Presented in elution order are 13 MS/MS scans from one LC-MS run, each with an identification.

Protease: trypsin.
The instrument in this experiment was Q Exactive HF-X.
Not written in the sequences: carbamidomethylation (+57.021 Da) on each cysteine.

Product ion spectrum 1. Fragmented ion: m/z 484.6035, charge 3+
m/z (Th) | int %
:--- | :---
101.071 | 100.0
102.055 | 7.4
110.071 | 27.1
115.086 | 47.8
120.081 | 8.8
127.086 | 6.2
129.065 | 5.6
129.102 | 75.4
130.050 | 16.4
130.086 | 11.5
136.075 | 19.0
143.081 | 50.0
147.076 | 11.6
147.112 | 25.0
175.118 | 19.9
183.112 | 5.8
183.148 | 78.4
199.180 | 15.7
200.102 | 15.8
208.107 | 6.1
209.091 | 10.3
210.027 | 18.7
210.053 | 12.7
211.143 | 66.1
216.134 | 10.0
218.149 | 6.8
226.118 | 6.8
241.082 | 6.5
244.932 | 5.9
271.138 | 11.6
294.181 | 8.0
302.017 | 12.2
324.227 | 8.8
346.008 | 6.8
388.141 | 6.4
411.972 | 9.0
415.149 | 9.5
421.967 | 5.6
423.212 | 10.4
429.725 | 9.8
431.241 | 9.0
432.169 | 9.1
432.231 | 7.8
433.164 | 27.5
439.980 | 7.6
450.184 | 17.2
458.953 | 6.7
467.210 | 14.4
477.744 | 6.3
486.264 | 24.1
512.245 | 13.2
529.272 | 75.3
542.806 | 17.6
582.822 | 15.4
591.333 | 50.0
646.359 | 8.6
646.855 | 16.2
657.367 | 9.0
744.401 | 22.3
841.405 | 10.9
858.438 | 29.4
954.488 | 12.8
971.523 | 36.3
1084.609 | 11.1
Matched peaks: y1 +K = 147.112, y5 = 529.272, y6 +K = 657.367, y7 +S = 744.401, y8 +N = 858.438, y8²⁺ = 429.725, y9 +L = 971.523, y9²⁺ = 486.264, y10 +L = 1084.609, y10²⁺ = 542.806, y11²⁺ +P = 591.333, b2 +AA = 143.081, b3 +Q = 271.138, y1-H2O = 129.102, y1-NH3 = 130.086, y5-NH3 = 512.245, y8-NH3 = 841.405, y9-NH3 = 954.488, y11-NH3²⁺ = 582.822, y12-H2O²⁺ = 646.359, y12-NH3²⁺ = 646.855, a2 = 115.086, internal PL-CO = 183.148, internal AQ = 200.102, internal PL = 211.143, internal SK = 216.134, internal QP = 226.118, internal PLL = 324.227, imm Q = 101.071
Putative peptide: AAQPLLNSKPNGNK
Estimated confidence: 99%
Alternatives: none

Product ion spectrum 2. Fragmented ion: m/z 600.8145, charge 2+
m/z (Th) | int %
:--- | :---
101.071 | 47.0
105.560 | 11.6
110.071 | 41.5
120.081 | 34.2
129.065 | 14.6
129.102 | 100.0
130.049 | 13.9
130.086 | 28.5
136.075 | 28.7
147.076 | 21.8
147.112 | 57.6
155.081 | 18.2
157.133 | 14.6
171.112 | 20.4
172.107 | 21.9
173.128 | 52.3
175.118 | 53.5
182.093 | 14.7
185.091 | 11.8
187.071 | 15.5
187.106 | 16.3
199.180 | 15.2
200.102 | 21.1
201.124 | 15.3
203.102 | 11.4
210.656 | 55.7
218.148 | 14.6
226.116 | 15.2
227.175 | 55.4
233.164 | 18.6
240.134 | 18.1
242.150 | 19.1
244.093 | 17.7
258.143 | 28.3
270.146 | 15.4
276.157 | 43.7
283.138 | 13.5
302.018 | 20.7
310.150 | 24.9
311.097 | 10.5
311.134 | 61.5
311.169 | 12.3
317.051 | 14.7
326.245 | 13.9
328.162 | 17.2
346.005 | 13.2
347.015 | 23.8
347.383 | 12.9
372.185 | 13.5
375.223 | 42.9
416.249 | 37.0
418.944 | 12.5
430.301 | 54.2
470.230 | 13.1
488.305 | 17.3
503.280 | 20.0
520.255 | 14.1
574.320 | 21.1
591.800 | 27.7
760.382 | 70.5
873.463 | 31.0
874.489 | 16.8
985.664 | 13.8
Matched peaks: y1 +K = 147.112, y2 +A = 218.148, y4 +PT = 416.249, y5 +S = 503.280, y6 +A = 574.320, y8 +GE = 760.382, y9 +L = 873.463, b2 +QA = 200.102, b3 +Q = 328.162, y1-H2O = 129.102, y1-NH3 = 130.086, y2-NH3 = 201.124, y8-NH3²⁺ = 372.185, b2-H2O = 182.093, b3-H2O = 310.150, b3-NH3 = 311.134, a1 = 101.071, a2 = 172.107, precursor-H2O²⁺ = 591.800, internal PTA = 270.146
Putative peptide: QAQLGEASPTAK
Estimated confidence: 99%
Alternatives: none

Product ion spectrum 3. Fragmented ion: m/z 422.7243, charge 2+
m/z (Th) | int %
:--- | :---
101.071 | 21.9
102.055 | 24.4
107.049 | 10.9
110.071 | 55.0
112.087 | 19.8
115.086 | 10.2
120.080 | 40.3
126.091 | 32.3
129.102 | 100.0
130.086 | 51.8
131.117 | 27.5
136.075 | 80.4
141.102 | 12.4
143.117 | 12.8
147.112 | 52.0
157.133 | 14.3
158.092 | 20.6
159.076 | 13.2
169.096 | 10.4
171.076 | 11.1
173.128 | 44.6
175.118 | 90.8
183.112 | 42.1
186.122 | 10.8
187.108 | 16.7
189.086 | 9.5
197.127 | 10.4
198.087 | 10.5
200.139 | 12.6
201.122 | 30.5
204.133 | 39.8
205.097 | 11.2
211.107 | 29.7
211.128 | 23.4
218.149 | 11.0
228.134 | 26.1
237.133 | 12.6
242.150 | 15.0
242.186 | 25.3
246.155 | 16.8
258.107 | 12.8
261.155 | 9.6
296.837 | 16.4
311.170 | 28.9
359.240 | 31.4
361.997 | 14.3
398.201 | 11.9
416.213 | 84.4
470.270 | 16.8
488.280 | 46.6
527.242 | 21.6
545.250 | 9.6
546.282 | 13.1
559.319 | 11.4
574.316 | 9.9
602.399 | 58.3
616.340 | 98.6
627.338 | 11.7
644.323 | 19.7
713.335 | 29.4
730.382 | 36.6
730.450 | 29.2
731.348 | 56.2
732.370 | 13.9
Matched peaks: y1 +K = 147.112, y2 +G = 204.133, y4 +PD = 416.213, y5 +E = 545.250, y6 +V = 644.323, y7 +S = 731.348, b2 +IS = 201.122, y1-H2O = 129.102, y1-NH3 = 130.086, y2-H2O = 186.122, y2-NH3 = 187.108, y4-H2O = 398.201, y5-H2O = 527.242, y7-H2O = 713.335, b2-H2O = 183.112, a2 = 173.128, imm E = 102.055
Putative peptide: ISVEPDGK
Estimated confidence: 99%
Alternatives: none

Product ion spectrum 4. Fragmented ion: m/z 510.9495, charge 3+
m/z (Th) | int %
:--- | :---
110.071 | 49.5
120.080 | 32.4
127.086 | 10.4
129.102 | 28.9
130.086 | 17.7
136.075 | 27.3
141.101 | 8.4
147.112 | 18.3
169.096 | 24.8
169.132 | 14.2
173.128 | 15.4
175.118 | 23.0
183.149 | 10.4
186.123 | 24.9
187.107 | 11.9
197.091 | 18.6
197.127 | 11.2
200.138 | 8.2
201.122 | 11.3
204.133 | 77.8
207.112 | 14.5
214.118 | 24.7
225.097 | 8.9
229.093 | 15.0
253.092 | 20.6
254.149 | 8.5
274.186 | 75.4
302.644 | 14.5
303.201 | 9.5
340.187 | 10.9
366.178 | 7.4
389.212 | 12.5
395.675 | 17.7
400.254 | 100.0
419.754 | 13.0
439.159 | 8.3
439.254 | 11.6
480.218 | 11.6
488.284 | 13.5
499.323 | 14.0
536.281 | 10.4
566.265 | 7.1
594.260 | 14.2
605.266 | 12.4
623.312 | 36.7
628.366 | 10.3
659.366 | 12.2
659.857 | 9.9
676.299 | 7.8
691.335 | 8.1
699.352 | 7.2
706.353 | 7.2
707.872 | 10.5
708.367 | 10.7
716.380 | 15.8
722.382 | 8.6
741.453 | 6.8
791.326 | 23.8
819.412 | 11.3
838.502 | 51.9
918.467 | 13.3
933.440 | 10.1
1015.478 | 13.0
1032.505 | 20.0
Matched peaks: y1 +K = 147.112, y2 +G = 204.133, y3 +V = 303.201, y4 +P = 400.254, y5 +V = 499.323, y6 +E = 628.366, y7 +I = 741.453, y8 +P = 838.502, y8²⁺ = 419.754, y9²⁺ +H = 488.284, y12²⁺ +NLD = 659.366, y13²⁺ +N = 716.380, b2 +VN = 214.118, b9 = 1032.505, y1-H2O = 129.102, y1-NH3 = 130.086, y2-NH3 = 187.107, y13-NH3²⁺ = 707.872, b2-NH3 = 197.091, b6-NH3 = 676.299, b9-NH3 = 1015.478, a2 = 186.123, internal VP-CO = 169.132, internal VP = 197.127, internal DH-CO = 225.097, internal NN = 229.093, internal DH = 253.092, internal PVG = 254.149, internal PIE = 340.187, internal LDH = 366.178, internal PIEV = 439.254, internal NLDH = 480.218, imm H = 110.071
Putative peptide: VNNLDHPIEVPVGK
Estimated confidence: 99%
Alternatives: none

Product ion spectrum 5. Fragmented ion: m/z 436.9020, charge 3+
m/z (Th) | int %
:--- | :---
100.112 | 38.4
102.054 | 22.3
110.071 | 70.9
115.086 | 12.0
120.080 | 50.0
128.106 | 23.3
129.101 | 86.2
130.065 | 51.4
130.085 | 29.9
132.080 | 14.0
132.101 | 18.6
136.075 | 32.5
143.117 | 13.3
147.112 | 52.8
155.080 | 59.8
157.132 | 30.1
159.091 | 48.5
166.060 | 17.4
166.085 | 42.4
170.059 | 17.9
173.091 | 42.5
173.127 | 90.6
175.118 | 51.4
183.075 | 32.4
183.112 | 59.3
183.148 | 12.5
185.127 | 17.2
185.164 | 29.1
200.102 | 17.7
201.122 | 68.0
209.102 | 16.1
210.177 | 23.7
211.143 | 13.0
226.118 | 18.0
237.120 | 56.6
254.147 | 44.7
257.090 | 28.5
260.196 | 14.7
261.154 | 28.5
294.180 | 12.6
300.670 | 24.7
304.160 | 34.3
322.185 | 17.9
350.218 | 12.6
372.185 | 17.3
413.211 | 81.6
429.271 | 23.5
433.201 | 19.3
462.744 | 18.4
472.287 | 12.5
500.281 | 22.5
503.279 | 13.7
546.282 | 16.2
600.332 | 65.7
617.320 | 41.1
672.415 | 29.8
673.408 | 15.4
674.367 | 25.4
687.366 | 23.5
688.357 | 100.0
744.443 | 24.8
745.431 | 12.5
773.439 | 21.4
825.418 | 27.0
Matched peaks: y1 +R = 175.118, y2 +E = 304.160, y3 +E = 433.201, y4 +L = 546.282, y5 +A = 617.320, y6 +A = 688.357, y7 +H = 825.418, y7²⁺ = 413.211, y8²⁺ +V = 462.744, b2-H2O = 183.075, a1 = 102.054, a2 = 173.091, internal LVH = 350.218, imm H = 110.071
Putative peptide: EAALVHAALEER
Estimated confidence: 99%
Alternatives: none

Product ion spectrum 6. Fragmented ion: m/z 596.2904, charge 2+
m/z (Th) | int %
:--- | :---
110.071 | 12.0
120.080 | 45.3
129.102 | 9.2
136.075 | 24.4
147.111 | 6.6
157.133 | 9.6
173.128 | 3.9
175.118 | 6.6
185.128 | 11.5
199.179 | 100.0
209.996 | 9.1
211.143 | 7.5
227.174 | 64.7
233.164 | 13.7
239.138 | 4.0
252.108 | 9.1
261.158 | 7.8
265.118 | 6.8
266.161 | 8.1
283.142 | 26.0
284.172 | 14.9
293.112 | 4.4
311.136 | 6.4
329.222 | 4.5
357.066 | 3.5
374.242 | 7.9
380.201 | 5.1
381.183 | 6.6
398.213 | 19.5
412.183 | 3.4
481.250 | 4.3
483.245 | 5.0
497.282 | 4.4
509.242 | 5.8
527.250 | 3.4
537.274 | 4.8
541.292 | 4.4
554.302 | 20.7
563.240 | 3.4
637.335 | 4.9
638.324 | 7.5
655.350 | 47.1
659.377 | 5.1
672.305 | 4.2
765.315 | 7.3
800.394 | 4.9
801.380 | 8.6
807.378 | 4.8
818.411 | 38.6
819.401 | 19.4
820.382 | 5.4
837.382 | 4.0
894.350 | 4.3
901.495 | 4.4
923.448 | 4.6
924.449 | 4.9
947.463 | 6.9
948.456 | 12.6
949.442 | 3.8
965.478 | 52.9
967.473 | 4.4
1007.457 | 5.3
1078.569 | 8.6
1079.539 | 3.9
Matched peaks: y1 +R = 175.118, y5 = 563.240, y7 +AM = 765.315, y8 +E = 894.350, b2 +IA = 185.128, b8 = 801.380, a2 = 157.133
Putative peptide: IALEAMGDESR
Estimated confidence: 90%
Alternatives: none

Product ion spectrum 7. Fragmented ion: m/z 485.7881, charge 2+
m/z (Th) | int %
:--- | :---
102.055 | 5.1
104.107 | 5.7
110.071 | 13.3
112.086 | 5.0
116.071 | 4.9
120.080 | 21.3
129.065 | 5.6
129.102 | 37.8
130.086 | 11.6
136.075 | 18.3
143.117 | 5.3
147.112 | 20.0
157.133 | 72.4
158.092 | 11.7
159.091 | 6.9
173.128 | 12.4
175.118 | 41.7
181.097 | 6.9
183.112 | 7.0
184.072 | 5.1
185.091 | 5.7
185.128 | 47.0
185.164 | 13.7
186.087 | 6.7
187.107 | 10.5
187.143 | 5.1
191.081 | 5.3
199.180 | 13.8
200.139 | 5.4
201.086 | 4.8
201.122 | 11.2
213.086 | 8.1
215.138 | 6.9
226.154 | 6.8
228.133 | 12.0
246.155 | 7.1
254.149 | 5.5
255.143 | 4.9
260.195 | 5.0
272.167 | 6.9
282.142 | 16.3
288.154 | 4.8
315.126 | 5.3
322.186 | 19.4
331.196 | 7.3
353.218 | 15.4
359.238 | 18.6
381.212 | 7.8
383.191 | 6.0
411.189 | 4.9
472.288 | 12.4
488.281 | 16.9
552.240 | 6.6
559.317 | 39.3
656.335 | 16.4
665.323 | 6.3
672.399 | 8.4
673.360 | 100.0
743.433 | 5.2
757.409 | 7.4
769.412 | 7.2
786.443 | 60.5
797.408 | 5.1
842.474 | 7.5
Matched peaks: y1 +R = 175.118, y2 +A = 246.155, y3 +L = 359.238, y4 +E = 488.281, y5 +A = 559.317, y6 +N = 673.360, y7 +I = 786.443, b2 +AL = 185.128, y1-NH3 = 158.092, y6-NH3 = 656.335, y7-NH3 = 769.412, a2 = 157.133, internal NA = 186.087, internal IN-CO = 200.139, internal AE = 201.086, internal IN = 228.133, internal NAE = 315.126, imm E = 102.055, imm R-NH3 = 112.086
Putative peptide: ALINAELAR
Estimated confidence: 99%
Alternatives: none

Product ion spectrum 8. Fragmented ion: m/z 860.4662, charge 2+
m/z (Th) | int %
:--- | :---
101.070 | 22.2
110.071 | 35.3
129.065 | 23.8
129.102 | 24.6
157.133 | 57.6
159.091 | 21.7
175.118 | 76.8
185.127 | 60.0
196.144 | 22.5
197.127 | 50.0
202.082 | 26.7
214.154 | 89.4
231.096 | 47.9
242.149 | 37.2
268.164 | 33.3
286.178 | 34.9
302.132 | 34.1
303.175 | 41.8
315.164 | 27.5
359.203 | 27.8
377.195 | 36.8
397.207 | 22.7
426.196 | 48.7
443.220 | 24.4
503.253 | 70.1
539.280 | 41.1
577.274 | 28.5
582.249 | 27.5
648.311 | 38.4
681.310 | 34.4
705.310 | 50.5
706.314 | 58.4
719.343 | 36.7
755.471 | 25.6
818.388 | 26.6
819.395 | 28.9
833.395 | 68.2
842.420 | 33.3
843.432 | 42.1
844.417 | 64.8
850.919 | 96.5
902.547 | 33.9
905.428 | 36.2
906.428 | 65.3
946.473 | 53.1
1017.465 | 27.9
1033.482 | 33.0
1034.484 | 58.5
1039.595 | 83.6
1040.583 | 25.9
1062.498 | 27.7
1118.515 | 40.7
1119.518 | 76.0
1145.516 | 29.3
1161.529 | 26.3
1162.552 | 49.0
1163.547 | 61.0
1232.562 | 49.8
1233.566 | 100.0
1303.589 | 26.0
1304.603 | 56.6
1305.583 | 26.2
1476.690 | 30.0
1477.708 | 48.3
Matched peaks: y1 +R = 175.118, y3 +PS = 359.203, y7 = 755.471, y8 +F = 902.547, y9 +H = 1039.595, b5 = 582.249, b6 +V = 681.310, b7 +H = 818.388, imm H = 110.071
Putative peptide: LEDSHVHFLAVIPSR
Estimated confidence: 90%
Alternatives: none
Looks chimeric with: QISNLQQSISDAEQR, 2+, precursor 858.93. Ions: b2 = 242.149, y2 = 303.175, b4 = 443.220, y4 = 503.253, y6 = 705.310, y8 = 905.428, y9 = 1033.482

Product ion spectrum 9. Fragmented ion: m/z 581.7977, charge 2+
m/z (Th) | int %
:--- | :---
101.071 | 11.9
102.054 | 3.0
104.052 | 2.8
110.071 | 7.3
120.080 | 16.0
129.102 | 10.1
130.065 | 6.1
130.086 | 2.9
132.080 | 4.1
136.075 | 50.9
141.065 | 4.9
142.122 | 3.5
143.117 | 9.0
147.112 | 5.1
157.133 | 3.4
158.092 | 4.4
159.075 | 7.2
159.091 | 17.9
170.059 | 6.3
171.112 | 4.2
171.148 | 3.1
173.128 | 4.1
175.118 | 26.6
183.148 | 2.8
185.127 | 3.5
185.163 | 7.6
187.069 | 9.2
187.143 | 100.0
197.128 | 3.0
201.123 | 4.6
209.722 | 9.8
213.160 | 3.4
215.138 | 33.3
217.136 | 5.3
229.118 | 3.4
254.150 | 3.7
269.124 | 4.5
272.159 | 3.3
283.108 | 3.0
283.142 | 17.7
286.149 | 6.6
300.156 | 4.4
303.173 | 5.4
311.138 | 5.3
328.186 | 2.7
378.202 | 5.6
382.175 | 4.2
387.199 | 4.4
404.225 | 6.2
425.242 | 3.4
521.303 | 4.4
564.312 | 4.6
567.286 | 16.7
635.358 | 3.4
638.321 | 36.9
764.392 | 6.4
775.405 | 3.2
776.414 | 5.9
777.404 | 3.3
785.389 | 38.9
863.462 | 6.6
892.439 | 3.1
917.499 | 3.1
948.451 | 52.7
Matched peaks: y1 +R = 175.118, y2 +Q = 303.173, y3 +T = 404.225, y4 +Y = 567.286, y5 +A = 638.321, y6 +F = 785.389, y7 +Y = 948.451, b2 +TL = 215.138, b3 +Y = 378.202, y1-NH3 = 158.092, y2-NH3 = 286.149, y3-NH3 = 387.199, b2-H2O = 197.128, a2 = 187.143, internal YF-CO = 283.142, internal YF = 311.138, internal YFA = 382.175, imm Q = 101.071, imm F = 120.080, imm Y = 136.075
Putative peptide: TLYFAYTQR
Estimated confidence: 99%
Alternatives: none

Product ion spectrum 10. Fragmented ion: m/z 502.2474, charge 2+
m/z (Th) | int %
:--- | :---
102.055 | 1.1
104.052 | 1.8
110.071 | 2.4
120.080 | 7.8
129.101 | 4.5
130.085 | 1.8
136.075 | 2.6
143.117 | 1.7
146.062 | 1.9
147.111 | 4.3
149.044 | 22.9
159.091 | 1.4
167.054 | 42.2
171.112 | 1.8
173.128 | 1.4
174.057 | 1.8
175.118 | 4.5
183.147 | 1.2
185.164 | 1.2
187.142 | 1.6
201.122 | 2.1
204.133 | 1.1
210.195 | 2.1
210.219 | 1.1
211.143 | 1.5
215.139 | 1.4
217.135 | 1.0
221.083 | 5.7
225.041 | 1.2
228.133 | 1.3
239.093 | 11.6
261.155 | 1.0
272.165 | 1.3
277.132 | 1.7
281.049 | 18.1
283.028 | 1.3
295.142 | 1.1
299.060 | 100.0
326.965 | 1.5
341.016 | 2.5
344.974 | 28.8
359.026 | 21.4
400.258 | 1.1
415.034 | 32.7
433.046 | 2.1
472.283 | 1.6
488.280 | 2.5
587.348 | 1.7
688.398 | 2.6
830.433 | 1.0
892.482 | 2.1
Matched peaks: y1 +K = 147.111, y2 +N = 261.155, y4 +NL = 488.280, y7 +DNL = 830.433, b1 +(ac)-M = 174.057, y1-H2O = 129.101, y1-NH3 = 130.085, a1 = 146.062, imm M = 104.052
Putative peptide: (ac)-MDNLNLNK
Estimated confidence: 90%
Alternatives: none

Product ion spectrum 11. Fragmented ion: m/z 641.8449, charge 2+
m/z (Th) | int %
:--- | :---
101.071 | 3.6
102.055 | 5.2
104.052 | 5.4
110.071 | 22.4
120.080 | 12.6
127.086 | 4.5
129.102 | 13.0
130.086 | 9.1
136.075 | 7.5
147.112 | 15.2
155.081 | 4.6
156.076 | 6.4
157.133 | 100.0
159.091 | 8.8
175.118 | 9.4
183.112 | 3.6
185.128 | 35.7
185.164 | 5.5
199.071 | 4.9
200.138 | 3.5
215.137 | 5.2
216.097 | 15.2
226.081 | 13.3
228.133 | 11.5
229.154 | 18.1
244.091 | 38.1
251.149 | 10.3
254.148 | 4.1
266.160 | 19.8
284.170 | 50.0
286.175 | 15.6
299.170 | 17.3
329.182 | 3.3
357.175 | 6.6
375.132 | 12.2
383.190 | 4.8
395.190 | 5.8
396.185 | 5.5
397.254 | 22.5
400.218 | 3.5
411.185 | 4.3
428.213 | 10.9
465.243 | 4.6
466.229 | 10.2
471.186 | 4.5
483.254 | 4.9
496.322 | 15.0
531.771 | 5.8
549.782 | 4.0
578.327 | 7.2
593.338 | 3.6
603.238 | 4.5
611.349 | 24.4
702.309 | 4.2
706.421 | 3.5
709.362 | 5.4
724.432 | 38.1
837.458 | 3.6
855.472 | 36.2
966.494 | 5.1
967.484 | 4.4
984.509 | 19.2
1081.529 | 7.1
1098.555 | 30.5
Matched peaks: y1 +K = 147.112, y2 +H = 284.170, y3 +L = 397.254, y4 +V = 496.322, y5 +D = 611.349, y6 +L = 724.432, y7 +M = 855.472, y8 +E = 984.509, y9 +N = 1098.555, y9²⁺ = 549.782, b2 +AL = 185.128, b3 +N = 299.170, b4 +E = 428.213, y1-H2O = 129.102, y1-NH3 = 130.086, y2-H2O = 266.160, y5-H2O = 593.338, y6-H2O = 706.421, y7-H2O = 837.458, y8-H2O = 966.494, y8-NH3 = 967.484, y9-NH3 = 1081.529, b4-NH3 = 411.185, a2 = 157.133, a4 = 400.218, internal LN-CO = 200.138, internal NE-CO = 216.097, internal NE-H2O = 226.081, internal LN = 228.133, internal NE = 244.091, internal LH = 251.149, internal LNE = 357.175, internal NEM = 375.132, internal DVLH = 465.243, imm E = 102.055, imm M = 104.052, imm H = 110.071
Putative peptide: ALNEMLDVLHK
Estimated confidence: 99%
Alternatives: none

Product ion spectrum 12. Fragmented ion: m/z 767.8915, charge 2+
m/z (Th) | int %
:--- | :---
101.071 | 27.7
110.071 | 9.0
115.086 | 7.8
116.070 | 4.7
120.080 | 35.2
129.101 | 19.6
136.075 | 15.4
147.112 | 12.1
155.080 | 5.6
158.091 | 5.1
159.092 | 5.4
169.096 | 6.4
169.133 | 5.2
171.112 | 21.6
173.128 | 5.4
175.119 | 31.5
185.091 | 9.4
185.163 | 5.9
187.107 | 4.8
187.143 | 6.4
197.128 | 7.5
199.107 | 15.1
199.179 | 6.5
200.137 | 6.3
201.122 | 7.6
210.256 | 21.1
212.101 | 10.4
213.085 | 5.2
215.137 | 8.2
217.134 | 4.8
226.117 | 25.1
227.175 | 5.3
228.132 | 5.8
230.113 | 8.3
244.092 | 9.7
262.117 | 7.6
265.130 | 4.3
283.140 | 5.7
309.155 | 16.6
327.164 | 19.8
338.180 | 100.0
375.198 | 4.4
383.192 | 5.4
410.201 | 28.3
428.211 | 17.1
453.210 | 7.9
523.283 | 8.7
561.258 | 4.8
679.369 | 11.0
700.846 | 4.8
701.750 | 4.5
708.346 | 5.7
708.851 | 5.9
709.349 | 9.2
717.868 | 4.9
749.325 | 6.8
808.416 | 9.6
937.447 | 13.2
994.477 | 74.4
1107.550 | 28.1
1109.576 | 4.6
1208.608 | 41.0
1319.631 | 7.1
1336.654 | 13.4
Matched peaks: y1 +R = 175.119, y2 +Y = 338.180, y3 +D = 453.210, y5 +LL = 679.369, y6 +E = 808.416, y7 +E = 937.447, y8 +G = 994.477, y9 +I = 1107.550, y10 +T = 1208.608, y11 +Q = 1336.654, b2 +TP = 199.107, b3 +Q = 327.164, b4 +T = 428.211, y1-NH3 = 158.091, y11-NH3 = 1319.631, y12-H2O²⁺ = 708.346, y12-NH3²⁺ = 708.851, b3-H2O = 309.155, b4-H2O = 410.201, b5-H2O = 523.283, b7-H2O = 709.349, a2 = 171.112, internal TI-CO = 187.143, internal TI-H2O = 197.128, internal LL-CO = 199.179, internal QT-H2O = 212.101, internal TI = 215.137, internal PQ = 226.117, internal LL = 227.175, internal QT = 230.113, imm Q = 101.071, imm Y = 136.075
Putative peptide: TPQTIGEELLDYR
Estimated confidence: 99%
Alternatives: none

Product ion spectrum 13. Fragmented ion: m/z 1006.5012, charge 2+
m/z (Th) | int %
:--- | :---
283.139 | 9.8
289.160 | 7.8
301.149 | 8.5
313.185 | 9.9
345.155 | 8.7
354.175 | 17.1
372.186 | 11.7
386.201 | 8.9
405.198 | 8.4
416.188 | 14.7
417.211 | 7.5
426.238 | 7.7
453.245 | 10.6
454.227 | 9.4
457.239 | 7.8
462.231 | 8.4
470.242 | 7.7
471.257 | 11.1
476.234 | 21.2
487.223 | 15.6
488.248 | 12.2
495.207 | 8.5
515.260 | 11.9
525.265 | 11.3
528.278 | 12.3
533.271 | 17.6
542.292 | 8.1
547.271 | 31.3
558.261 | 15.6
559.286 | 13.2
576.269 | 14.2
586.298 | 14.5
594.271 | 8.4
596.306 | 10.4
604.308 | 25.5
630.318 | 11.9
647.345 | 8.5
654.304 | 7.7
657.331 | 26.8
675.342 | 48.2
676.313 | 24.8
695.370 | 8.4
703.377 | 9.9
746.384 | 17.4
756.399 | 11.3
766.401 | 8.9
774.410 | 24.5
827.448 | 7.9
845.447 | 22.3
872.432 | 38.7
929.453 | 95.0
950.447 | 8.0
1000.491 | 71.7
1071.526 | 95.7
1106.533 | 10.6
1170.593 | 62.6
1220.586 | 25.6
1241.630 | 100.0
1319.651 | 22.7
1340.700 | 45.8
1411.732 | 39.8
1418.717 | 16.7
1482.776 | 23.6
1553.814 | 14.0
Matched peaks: y3 +GGR = 289.160, y9 = 950.447, y11 +VG = 1106.533, y12 +N = 1220.586, y13 +V = 1319.651, y14 +V = 1418.717, b4 = 495.207, b5 +V = 594.271, b5-H2O = 576.269, b7-H2O = 774.410
Putative peptide: YTTEVVVNVGGTMQMLGGR
Estimated confidence: 90%
Alternatives: none